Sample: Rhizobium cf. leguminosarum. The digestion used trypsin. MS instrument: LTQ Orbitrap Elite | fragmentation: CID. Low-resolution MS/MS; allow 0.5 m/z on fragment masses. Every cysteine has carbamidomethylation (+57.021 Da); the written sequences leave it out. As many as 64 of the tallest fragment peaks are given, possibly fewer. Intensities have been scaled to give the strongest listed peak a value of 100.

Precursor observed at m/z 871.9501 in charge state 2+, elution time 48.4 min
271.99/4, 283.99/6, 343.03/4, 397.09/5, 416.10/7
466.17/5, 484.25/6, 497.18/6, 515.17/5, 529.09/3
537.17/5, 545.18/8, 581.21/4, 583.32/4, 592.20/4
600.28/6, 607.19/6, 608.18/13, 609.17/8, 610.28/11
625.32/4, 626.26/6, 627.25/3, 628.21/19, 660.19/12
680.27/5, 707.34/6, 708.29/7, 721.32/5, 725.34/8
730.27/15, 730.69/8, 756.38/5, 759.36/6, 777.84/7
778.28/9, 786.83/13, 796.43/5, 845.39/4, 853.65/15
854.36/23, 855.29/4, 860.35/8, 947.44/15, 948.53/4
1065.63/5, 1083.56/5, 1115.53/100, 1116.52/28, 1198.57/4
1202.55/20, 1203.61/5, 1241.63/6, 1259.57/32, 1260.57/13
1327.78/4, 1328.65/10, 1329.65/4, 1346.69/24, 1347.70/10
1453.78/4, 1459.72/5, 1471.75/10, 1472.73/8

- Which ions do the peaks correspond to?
  y4 at 416.10; y5 at 545.18; y6 at 660.19; y7 at 759.36; y8 at 860.35; y9 at 947.44; y11 at 1115.53; y12 at 1202.55; y13 at 1259.57; y14 at 1346.69; y15 at 1459.72; y15 2+ at 730.27; y16 2+ at 786.83; b5 at 484.25; b7 at 628.21; b8 at 725.34; b9 at 796.43; b12 at 1083.56; b13 at 1198.57; b14 at 1327.78; b16 at 1471.75; y13-H2O at 1241.63; y14-H2O at 1328.65; b7-H2O at 610.28; b8-H2O at 707.34; b12-H2O at 1065.63; b16-H2O at 1453.78; a7 at 600.28; y9 isotope at 948.53; y11 isotope at 1116.52; y12 isotope at 1203.61; y13 isotope at 1260.57; y14 isotope at 1347.70; b16 isotope at 1472.73

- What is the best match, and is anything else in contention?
  AVILSGSPASTVDEGSPR - firm, 99%